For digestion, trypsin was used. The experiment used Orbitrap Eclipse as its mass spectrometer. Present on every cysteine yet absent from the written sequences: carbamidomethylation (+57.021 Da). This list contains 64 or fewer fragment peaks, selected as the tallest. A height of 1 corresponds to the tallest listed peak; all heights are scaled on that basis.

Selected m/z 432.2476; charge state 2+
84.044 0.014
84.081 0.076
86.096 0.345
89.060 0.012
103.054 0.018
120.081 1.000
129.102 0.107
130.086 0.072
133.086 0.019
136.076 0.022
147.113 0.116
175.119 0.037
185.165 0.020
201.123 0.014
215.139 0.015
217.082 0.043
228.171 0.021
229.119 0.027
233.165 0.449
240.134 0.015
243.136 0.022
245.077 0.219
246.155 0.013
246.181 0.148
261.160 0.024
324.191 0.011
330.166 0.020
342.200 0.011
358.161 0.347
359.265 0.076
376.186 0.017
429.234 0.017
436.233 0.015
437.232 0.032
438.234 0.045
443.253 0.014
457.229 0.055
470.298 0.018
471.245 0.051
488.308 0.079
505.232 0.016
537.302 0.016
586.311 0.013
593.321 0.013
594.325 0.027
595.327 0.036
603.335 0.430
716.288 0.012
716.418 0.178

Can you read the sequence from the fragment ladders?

From precursor m/z 432.2476 and charge 2+, the neutral mass comes to 862.481 Da.

y series, read from the C-terminus, beginning at water plus a proton (19.018):
y1 147.113: +128.095 = K
y2 246.181: +99.068 = V
y3 359.265: +113.084 = L/I
y4 488.308: +129.043 = E
y5 603.335: +115.027 = D
y6 716.418: +113.083 = L/I
Spacing between the final y ion and MH+: 147.07 = F

Series: b; read from: N-terminus; start: a proton (1.007):
b2 261.160: +260.153 = tentatively F + L/I, order unknown
b3 376.186: +115.026 = D
b4 505.232: +129.046 = E
Final b -> MH+ less water: 340.25 = residues left unassigned

The matched peptide is FIDELVK, calculated mass 862.480 Da. The mass differences alone cannot distinguish L from I.

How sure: 0.99
Peak annotations:
- immonium E-H2O, 84.044
- immonium K-NH3, 84.081
- immonium L/I, 86.096
- immonium F, 120.081
- y1-H2O, 129.102
- y1-NH3, 130.086
- y1, 147.113
- ID-CO internal, 201.123
- EL-CO internal, 215.139
- DE-CO internal, 217.082
- y2-H2O, 228.171
- ID internal, 229.119
- a2, 233.165
- EL internal, 243.136
- DE internal, 245.077
- y2, 246.181
- b2, 261.160
- ELV-H2O internal, 324.191
- ELV internal, 342.200
- IDE internal, 358.161
- y3, 359.265
- b3, 376.186
- DELV internal, 457.229
- y4-H2O, 470.298
- IDEL internal, 471.245
- y4, 488.308
- b4, 505.232
- y5-NH3, 586.311
- y5, 603.335
- y6, 716.418